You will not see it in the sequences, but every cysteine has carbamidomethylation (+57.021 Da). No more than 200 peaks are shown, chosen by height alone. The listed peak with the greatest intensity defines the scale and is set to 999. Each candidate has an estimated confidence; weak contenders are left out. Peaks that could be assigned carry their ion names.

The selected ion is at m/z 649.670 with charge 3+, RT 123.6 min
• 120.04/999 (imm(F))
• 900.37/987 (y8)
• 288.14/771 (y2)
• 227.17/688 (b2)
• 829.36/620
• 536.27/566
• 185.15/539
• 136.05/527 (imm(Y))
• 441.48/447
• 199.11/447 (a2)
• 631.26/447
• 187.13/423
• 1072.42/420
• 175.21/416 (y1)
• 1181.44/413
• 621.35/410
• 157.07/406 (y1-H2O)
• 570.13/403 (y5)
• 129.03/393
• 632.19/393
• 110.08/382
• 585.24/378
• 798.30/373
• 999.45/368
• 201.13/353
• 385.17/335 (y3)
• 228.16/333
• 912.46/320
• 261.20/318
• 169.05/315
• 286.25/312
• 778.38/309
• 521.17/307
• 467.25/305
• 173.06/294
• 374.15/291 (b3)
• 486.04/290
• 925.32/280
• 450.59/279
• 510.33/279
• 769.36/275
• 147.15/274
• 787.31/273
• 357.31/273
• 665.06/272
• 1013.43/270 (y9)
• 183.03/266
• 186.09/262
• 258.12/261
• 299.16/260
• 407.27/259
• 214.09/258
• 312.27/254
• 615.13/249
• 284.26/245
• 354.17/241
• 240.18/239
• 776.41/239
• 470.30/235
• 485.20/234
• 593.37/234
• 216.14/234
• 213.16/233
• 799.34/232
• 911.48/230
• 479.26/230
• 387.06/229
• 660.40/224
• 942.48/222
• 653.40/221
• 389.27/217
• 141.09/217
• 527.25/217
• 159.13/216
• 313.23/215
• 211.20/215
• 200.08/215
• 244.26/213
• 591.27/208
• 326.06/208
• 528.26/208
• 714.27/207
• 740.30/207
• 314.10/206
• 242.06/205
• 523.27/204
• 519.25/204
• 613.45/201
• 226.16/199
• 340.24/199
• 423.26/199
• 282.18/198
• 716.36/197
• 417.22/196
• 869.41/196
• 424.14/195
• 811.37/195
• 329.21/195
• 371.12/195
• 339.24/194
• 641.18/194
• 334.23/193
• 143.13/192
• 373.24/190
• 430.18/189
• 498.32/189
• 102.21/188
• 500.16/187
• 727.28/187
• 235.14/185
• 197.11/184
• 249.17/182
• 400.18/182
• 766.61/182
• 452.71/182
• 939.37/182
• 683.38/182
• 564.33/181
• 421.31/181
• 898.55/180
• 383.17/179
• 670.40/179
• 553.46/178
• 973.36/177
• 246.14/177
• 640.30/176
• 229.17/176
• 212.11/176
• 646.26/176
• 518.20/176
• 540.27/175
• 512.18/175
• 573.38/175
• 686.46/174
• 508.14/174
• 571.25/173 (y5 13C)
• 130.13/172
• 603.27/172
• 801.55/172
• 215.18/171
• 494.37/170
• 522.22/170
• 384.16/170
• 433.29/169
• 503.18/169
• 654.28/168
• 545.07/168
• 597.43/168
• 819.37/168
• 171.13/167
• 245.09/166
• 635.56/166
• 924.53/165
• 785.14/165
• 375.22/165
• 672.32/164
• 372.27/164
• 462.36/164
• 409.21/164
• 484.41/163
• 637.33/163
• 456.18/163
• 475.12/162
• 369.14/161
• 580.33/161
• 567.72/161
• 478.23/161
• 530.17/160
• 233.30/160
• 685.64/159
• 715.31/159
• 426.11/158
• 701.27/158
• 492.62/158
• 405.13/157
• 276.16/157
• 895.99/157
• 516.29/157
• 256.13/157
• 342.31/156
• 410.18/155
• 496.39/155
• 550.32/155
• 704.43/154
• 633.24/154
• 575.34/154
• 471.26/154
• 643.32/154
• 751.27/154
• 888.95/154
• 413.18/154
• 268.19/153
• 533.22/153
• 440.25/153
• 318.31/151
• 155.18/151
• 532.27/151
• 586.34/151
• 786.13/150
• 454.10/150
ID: EPFLYGQVLDNTGQPIR
Estimated confidence: strong
Modifications: none
Monoisotopic mass: 1945.9898 Da
Matched intensity: 14%
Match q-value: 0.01
Neutral mass: 1945.988 Da
Order taken from the database: E1-P2, L4-V8, D10-T12, G13-Q14

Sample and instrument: The sample originates from Salmonella phage SPN3US. Recorded for this sample: material: cells; medium: M9CA medium with glucose. Protease: trypsin. Spectra were acquired on Orbitrap Fusion Lumos. Expect fragment mass errors of up to 0.5 m/z.